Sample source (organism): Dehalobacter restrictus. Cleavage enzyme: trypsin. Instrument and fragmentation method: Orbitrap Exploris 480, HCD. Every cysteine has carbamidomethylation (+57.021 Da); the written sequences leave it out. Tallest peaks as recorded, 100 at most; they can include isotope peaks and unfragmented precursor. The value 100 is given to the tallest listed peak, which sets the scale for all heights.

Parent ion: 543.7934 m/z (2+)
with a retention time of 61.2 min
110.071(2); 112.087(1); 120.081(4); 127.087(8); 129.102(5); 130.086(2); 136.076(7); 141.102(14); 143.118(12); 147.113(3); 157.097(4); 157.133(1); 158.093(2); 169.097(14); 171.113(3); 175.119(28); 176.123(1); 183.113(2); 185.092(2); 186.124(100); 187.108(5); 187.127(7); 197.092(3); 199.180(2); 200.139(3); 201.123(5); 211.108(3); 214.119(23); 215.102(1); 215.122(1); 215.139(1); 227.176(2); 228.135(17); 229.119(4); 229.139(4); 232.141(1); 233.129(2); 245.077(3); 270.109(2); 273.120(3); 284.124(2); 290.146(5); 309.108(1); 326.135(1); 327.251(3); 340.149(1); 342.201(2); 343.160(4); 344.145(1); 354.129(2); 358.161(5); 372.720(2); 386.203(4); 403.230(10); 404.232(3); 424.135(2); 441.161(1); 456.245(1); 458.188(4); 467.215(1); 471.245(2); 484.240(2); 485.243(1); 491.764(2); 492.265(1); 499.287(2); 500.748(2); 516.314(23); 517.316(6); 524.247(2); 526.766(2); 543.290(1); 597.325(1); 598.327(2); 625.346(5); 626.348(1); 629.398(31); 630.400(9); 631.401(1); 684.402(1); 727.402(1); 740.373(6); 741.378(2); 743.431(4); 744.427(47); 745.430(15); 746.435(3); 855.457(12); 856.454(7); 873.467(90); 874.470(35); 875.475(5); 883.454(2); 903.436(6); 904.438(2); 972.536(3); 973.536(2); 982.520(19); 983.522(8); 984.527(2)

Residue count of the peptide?
It contains 9 residues.

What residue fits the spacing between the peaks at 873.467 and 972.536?
The gap comes to 99.069. The residue that fits is valine (V), residue mass 99.068.

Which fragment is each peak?
175.12 = y1 +R, 290.15 = y2 +D, 403.23 = y3 +L, 516.31 = y4 +L, 629.40 = y5 +I, 744.43 = y6 +D, 372.72 = y6^2, 873.47 = y7 +E, 972.54 = y8 +V, 214.12 = b2 +NV, 343.16 = b3 +E, 458.19 = b4 +D, 158.09 = y1-17, 273.12 = y2-17, 386.20 = y3-17, 499.29 = y4-17, 727.40 = y6-17, 855.46 = y7-18, 197.09 = b2-17, 326.14 = b3-17, 441.16 = b4-17, 186.12 = a2, 199.18 = internal IL-28, 201.12 = internal VE-28, 211.11 = internal VE-18, 227.18 = internal IL, 229.12 = internal VE, 245.08 = internal ED, 340.15 = internal EDI-18, 342.20 = internal DIL, 344.15 = internal VED, 358.16 = internal EDI, 471.25 = internal EDIL, 112.09 = Imm-R-17, 176.12 = y1 13C, 187.13 = a2 13C, 215.12 = b2 13C, 404.23 = y3 13C, 517.32 = y4 13C, 630.40 = y5 13C, 631.40 = y5 13C2, 745.43 = y6 13C, 746.44 = y6 13C2, 856.45 = y7-18 13C, 874.47 = y7 13C, 875.48 = y7 13C2, 973.54 = y8 13C

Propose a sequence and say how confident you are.
  NVEDILLDR (99%)

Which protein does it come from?
Plasmid stabilization protein (GQ588_03555, A0A857DGN7), residues 98 to 106.